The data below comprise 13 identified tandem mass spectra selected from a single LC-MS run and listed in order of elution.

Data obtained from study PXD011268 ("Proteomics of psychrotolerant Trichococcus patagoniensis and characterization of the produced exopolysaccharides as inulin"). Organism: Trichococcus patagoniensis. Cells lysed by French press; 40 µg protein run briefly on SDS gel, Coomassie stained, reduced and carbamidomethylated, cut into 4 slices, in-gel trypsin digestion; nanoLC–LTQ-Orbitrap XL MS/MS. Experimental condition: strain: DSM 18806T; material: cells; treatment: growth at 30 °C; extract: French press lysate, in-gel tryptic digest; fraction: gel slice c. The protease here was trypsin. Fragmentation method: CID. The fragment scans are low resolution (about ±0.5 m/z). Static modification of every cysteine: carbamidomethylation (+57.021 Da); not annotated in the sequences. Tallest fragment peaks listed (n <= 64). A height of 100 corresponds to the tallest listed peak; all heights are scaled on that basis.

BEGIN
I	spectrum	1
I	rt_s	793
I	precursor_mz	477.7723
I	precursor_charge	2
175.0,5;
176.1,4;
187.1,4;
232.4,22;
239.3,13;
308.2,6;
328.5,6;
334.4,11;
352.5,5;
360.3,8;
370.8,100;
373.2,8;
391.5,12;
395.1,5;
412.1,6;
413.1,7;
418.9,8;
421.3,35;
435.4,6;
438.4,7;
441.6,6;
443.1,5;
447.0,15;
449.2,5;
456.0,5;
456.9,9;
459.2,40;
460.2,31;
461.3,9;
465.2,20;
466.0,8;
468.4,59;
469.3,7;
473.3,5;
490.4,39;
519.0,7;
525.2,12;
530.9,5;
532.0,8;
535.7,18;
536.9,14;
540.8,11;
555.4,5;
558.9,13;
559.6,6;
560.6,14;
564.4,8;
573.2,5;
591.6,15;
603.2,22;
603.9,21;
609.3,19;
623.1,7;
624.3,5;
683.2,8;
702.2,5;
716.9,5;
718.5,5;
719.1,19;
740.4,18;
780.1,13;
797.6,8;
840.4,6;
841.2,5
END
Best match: ITHLVTDR 0.99
Ion assignments: 370.8 [y6++]; 468.4 [precursor-H2O++]; 490.4 [y4]; 421.3 [y7++]; 603.2 [y5]; 465.2 [b4]; 740.4 [y6]; 334.4 [b3-H2O]; 373.2 [y3-H2O]; 564.4 [b5]; 175.0 [y1]; 473.3 [y4-NH3]; 187.1 [a2]

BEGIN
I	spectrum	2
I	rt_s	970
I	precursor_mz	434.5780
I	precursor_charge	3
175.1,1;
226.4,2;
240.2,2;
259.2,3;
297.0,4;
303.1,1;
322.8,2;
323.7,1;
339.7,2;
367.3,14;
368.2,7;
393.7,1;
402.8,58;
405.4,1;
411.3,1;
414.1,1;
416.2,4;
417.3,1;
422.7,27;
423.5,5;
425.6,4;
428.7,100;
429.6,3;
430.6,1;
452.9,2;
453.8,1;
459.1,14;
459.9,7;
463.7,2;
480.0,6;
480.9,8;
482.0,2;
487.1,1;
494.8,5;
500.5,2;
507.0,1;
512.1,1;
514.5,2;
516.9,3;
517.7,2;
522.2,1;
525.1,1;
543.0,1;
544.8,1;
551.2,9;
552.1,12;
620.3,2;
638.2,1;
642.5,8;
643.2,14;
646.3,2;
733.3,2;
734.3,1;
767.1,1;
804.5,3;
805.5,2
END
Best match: QANAIASETLKR 0.99
Ion assignments: 428.7 [precursor-H2O+++]; 402.8 [y7++]; 459.1 [y8++]; 367.3 [y6++]; 552.1 [y10++ or b6-NH3]; 551.2 [b6-H2O]; 494.8 [y9++]; 416.2 [y3]; 297.0 [b3-NH3]; 259.2 [y4++]; 804.5 [y7]; 733.3 [y6]; 417.3 [y3 M+1]; 734.3 [y6 M+1]

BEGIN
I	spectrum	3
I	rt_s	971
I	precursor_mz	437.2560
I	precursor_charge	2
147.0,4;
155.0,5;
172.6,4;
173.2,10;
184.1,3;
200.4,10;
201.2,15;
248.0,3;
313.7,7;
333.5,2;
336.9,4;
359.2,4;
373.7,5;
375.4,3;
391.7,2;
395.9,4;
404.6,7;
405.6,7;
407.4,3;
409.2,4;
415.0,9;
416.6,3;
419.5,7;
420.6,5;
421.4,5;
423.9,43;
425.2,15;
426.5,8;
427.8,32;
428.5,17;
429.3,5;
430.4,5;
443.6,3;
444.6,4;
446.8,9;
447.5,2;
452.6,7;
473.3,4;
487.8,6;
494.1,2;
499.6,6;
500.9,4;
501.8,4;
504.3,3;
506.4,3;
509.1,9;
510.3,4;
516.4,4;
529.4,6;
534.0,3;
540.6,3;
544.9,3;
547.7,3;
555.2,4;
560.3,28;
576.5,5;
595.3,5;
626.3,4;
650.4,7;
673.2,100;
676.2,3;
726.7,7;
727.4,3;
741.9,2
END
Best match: AEILQATK 0.99
Ion assignments: 673.2 [y6]; 427.8 [precursor-H2O++]; 560.3 [y5]; 201.2 [b2]; 446.8 [y4]; 555.2 [b5]; 147.0 [y1]; 248.0 [y2]

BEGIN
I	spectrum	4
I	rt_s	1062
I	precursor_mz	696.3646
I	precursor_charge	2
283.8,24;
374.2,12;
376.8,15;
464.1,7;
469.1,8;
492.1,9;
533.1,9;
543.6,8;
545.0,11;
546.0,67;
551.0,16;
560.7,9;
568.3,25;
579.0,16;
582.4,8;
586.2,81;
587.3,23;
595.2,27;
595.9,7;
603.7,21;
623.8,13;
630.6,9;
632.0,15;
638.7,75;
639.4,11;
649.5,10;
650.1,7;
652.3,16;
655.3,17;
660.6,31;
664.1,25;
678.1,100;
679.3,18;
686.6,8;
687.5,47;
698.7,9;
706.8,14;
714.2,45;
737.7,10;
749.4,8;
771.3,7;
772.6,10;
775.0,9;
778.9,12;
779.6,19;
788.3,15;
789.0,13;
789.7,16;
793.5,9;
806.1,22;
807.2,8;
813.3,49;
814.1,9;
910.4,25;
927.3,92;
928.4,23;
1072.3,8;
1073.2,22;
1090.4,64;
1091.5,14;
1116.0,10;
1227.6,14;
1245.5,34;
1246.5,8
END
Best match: DSVYNVQPDKVK 0.99
Ion assignments: 678.1 [b6]; 927.3 [y8]; 586.2 [y5]; 638.7 [y11++]; 546.0 [y9++]; 1090.4 [y9]; 813.3 [y7]; 687.5 [precursor-H2O++]; 714.2 [y6]; 1245.5 [b11]; 595.2 [y10++]; 910.4 [y8-NH3]; 587.3 [y5 M+1]; 928.4 [y8 M+1]; 806.1 [b7]; 679.3 [b6 M+1]; 579.0 [b5]; 1091.5 [y9 M+1]; 374.2 [y3]; 814.1 [y7 M+1]; 1246.5 [b11 M+1]; 1072.3 [y9-H2O]; 807.2 [b7 M+1]; 464.1 [y8++]; 650.1 [a6]

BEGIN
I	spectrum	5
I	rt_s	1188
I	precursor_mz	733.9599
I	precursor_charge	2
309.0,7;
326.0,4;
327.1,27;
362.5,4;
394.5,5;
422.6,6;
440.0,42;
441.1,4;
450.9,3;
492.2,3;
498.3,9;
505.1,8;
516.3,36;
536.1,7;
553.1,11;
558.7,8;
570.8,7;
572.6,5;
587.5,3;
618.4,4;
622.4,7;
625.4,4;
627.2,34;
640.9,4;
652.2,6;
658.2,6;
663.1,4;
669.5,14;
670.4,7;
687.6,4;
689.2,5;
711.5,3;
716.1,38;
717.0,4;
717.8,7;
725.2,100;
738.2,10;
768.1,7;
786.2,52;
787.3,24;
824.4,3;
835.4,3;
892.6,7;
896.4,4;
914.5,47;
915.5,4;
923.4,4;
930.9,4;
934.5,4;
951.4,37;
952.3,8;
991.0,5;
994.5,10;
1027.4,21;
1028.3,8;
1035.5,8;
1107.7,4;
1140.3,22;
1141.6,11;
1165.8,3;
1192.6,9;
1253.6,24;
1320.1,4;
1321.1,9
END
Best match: NVILIKGNVPGSKK 0.99
Ion assignments: 725.2 [precursor-H2O++]; 786.2 [y8]; 914.5 [y9]; 440.0 [b4]; 951.4 [b9]; 516.3 [y5]; 627.2 [y12++]; 327.1 [b3]; 1253.6 [y12]; 787.3 [y8 M+1]; 1140.3 [y11]; 1027.4 [y10]; 553.1 [b5]; 738.2 [b7]; 1192.6 [b12]; 952.3 [b9 M+1]; 1028.3 [y10 M+1]; 505.1 [y10-H2O++]; 768.1 [y8-H2O]; 536.1 [b5-NH3]; 570.8 [y11++]; 309.0 [b3-H2O]; 934.5 [b9-NH3]; 923.4 [a9]; 915.5 [y9 M+1]; 441.1 [b4 M+1]; 896.4 [y9-H2O]

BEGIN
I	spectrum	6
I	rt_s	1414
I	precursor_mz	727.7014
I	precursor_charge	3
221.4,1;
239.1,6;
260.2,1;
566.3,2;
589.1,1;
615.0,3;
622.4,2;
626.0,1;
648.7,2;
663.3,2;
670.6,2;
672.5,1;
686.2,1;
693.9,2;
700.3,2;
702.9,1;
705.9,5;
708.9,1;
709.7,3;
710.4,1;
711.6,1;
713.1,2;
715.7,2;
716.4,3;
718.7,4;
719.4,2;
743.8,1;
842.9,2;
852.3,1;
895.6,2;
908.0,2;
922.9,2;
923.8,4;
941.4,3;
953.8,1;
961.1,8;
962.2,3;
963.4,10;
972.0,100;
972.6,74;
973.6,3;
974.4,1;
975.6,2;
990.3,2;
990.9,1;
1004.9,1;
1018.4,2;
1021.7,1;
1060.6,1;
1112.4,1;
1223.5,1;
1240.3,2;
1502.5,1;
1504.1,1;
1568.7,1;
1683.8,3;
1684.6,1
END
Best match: THPTLEYVYSGKNGTTGDLK 0.90
Ion assignments: 972.0 [y18++]; 963.4 [y18-NH3++ or y18-H2O++]; 239.1 [b2]; 923.8 [y17++]; 941.4 [b8]; 990.3 [y10]

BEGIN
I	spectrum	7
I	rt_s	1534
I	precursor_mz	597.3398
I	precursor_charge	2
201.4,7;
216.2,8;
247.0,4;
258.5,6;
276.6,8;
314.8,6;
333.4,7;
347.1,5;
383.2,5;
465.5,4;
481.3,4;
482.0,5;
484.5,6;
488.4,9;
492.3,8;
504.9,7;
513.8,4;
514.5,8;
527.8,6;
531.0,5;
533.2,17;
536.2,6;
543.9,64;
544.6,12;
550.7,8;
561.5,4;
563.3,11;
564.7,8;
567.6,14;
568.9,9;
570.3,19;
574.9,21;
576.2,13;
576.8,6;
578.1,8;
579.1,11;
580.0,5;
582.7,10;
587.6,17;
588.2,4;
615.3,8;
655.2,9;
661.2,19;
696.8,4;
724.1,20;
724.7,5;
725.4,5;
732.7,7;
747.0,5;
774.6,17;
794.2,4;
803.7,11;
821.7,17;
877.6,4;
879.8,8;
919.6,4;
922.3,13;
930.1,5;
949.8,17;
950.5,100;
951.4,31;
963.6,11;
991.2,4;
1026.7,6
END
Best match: IYRVEAAFPK 0.90
Ion assignments: 950.5 [b8]; 951.4 [b8 M+1]; 661.2 [b5]; 533.2 [y5]

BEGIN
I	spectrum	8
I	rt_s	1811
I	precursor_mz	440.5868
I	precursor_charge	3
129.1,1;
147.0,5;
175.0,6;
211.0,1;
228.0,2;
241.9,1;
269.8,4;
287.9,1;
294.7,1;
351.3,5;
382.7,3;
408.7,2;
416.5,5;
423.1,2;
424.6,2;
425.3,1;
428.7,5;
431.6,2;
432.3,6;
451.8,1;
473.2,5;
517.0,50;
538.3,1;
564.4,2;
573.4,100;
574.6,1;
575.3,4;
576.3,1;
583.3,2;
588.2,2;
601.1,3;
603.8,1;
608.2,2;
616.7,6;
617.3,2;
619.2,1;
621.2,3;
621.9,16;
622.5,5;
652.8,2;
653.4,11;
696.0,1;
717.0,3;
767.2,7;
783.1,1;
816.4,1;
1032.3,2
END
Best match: SSISEDLSIIKK 0.99
Ion assignments: 573.4 [y10++]; 517.0 [y9++]; 175.0 [b2]; 616.7 [y11++]; 351.3 [y6++]; 473.2 [y8++]; 382.7 [y10+++]; 601.1 [b6-H2O]; 588.2 [y5]

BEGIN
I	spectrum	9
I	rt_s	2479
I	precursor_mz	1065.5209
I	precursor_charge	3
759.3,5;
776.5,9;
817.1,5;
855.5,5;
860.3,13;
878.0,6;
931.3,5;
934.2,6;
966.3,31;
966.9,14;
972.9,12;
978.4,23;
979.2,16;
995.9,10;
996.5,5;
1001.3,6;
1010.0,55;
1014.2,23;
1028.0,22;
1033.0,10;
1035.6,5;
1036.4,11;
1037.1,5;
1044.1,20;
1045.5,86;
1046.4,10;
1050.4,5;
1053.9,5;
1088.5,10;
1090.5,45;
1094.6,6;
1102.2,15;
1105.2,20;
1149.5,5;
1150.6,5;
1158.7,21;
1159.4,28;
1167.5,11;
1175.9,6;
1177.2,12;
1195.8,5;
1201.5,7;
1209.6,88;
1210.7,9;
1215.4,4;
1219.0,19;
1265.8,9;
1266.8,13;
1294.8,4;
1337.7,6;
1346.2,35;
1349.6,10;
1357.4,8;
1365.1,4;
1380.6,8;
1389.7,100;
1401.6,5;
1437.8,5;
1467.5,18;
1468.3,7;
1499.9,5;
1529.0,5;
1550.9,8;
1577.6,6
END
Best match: IFGVSCITNLASGM[+15.9949]QATLNHEEVVETTTR 0.99
Ion assignments: 1389.7 [y25++]; 1209.6 [y22++]; 1045.5 [y19++]; 1010.0 [y18++]; 1346.2 [y24++]; 966.3 [y17++]; 1159.4 [y21++]; 1028.0 [y28+++]; 1467.5 [b14 or y27++]; 1102.2 [y20++]; 1036.4 [y19-H2O++]; 1088.5 [b10-NH3]; 1195.8 [b22++]; 1294.8 [b24++]

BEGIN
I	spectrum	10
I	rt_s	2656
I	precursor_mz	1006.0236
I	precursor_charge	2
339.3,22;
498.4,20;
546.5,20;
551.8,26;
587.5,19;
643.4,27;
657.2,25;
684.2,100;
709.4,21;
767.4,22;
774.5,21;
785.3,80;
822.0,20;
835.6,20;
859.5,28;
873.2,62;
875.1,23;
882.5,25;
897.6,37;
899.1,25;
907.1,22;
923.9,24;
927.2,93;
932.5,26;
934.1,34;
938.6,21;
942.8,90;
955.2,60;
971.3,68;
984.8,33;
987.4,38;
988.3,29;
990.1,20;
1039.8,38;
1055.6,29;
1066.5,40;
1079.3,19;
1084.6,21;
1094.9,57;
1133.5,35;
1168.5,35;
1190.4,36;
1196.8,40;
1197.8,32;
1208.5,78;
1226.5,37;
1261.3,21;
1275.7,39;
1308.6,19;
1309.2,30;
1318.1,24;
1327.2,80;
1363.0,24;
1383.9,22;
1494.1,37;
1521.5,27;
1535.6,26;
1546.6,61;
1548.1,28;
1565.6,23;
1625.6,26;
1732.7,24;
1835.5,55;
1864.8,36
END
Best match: AVEATGVDAILSVTPYYNK 0.90
Ion assignments: 684.2 [y5]; 927.2 [b10]; 785.3 [y6]; 1208.5 [b13-H2O]; 971.3 [y8]; 1226.5 [b13]; 1864.8 [b18]; 1732.7 [b17-H2O]; 1084.6 [y9]

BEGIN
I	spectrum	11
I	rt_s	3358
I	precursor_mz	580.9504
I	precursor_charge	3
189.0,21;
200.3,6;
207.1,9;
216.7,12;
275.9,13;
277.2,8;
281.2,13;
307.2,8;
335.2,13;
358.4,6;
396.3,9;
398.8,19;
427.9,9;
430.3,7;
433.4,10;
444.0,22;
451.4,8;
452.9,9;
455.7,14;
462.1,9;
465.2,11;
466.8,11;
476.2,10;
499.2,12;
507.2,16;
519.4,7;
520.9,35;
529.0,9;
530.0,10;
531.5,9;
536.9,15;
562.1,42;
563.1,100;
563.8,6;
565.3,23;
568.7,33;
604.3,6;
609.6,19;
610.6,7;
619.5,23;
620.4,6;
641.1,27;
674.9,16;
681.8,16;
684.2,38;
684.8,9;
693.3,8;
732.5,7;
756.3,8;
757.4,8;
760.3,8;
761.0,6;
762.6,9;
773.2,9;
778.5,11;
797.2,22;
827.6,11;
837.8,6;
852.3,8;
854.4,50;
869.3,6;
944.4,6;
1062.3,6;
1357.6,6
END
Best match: DTSIEDIIGLYQNLM[+15.9949] 0.90
Ion assignments: 854.4 [y7]; 684.2 [y5]; 520.9 [y4]; 444.0 [b8++]; 797.2 [y6]; 189.0 [a2]; 674.9 [b12++]; 275.9 [a3]; 529.0 [b10++ or b5-NH3]; 756.3 [b7-H2O]; 944.4 [b9]; 869.3 [b8-H2O]

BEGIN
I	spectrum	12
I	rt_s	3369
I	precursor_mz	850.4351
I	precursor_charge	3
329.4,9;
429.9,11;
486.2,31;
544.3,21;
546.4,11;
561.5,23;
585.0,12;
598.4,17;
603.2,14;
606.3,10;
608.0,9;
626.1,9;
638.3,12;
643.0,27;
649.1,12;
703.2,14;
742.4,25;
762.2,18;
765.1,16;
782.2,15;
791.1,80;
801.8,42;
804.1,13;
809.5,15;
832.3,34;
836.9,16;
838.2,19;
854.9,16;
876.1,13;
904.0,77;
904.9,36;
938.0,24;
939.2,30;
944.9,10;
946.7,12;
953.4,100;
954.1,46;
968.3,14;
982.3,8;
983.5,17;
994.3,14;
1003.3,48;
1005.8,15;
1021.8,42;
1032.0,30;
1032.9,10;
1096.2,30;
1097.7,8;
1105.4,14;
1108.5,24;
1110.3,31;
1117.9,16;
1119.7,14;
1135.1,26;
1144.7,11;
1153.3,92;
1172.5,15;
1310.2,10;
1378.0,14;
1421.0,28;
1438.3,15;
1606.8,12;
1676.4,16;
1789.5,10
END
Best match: ALDSVVQQTM[+15.9949]TDFEIIVVNDAPK 0.90
Ion assignments: 1153.3 [b21++]; 791.1 [b14++]; 1003.3 [b18++]; 486.2 [b5]; 742.4 [y7]; 544.3 [y5]; 983.5 [y17++]; 854.9 [y15++]; 1117.9 [b20++]; 1172.5 [b11-H2O]; 968.3 [y9]; 1144.7 [b21-H2O++]; 944.9 [b17-H2O++]; 1097.7 [y10]

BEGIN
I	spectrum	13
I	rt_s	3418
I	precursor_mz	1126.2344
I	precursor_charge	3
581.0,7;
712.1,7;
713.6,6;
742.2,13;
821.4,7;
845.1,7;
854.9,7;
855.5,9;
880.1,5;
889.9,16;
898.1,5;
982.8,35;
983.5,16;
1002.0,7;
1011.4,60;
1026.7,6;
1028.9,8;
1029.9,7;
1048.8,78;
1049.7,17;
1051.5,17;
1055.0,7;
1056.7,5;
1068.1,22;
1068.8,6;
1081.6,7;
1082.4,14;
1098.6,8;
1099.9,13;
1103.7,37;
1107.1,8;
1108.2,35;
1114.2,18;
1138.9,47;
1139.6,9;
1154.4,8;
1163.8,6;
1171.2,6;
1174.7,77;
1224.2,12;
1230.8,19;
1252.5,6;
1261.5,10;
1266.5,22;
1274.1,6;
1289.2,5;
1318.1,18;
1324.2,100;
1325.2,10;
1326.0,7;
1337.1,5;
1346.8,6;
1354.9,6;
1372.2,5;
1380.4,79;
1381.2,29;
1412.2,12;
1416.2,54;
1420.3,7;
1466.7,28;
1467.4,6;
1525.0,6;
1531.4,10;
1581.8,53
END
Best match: LTTETAIDALAAALGSVHGPYSGEPVLGFDEM[+15.9949]K 0.99
Ion assignments: 1324.2 [y26++]; 1380.4 [y27++]; 1174.7 [y23++]; 1011.4 [y19++]; 1416.2 [y28++]; 1581.8 [y31++]; 1138.9 [y22++]; 1103.7 [y21++]; 982.8 [y18++]; 1466.7 [y29++]; 1068.1 [y20++]; 1266.5 [y25++]; 1230.8 [y24++]; 1318.1 [b27++]; 1051.5 [y9]; 889.9 [y16++]; 1082.4 [b11-H2O]; 742.2 [y6]; 1261.5 [b26++]; 1531.4 [y30++]; 1420.3 [b29++]; 1346.8 [b28++]; 1163.8 [b24++]; 1252.5 [b26-H2O++]